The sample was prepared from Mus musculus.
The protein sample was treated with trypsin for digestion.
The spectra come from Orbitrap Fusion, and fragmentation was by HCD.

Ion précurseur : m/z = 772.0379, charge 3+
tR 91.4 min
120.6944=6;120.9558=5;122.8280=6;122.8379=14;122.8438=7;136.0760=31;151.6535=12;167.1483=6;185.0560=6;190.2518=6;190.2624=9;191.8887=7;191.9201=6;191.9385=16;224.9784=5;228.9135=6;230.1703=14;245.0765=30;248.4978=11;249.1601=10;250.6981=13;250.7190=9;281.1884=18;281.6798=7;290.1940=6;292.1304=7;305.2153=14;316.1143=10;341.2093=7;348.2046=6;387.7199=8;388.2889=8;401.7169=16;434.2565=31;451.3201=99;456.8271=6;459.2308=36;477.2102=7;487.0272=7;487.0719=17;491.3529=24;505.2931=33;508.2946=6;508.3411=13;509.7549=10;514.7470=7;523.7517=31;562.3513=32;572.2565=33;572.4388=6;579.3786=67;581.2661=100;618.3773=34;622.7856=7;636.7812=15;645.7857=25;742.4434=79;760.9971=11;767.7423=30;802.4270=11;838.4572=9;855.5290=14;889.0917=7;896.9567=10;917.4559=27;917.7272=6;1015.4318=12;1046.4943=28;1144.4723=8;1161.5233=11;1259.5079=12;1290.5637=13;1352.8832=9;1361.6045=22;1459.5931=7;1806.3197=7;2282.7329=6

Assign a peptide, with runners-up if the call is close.
* [TMTpro]-EAIS[Phospho]DDEDEALYQK[TMTpro]	99%

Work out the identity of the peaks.
y1 = 451.3201, y3 = 742.4434, y2 = 579.3786, b3 = 618.3773, b2 = 505.2931, y2-NH3 = 562.3513, immonium Y = 136.0760, b1 = 434.2565, int(DE) = 245.0765, b7-H3PO4 = 1046.4943, b6-H3PO4 = 917.4559, b10-H3PO4 = 1361.6045, y4 = 855.5290, cleaved tag = 305.2153, b9-H3PO4 = 1290.5637, b8 = 1259.5079, b6 = 1015.4318, b8-H3PO4 = 1161.5233, b5-H3PO4 = 802.4270, int(DEA) = 316.1143, b7 = 1144.4723, int(YQ) = 292.1304, b10 = 1459.5931, y2-NH3++ = 281.6798, y2++ = 290.1940

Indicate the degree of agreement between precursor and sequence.
The m/z should be 772.0376 in theory, so the error is +0.4 ppm.

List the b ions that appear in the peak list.
b1, b2, b3, b6, b7, b8 and b10.

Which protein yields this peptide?
Transport and Golgi organization protein 6 homolog (Tango6, Q8C3S2), residues 558 to 571.

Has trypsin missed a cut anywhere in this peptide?
Zero missed sites.